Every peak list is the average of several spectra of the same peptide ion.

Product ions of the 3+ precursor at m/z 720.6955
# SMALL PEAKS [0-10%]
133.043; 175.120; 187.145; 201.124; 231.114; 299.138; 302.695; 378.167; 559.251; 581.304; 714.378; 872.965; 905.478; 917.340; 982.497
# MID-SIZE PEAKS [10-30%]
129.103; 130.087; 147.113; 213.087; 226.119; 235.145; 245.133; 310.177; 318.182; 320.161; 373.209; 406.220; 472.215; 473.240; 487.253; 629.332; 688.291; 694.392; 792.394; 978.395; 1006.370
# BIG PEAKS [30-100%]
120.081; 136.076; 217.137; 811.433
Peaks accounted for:
147.113,y1 +K
373.209,y3 +PE
487.253,y4 +N
714.378,y6 +NL
811.433,y7 +P
406.220,y7 2+
982.497,y9 +GN
581.304,b6
694.392,b7 +L
129.103,y1-H2O
130.087,y1-NH3
136.076,imm. Y
Best match: APNLGQLYGTYGNPNLNPEK
Est. probability: 90%
Formula: C96H146N26O31; Calculated monoisotopic mass: 2159.0647 Da; Share of listed intensity explained: 41%; Order taken from the database: A1-Q6, Y8-Y11, G12-N13, N15-L16, P18-E19

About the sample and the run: The specimen is from Escherichia coli. The peptide ions were fragmented by HCD.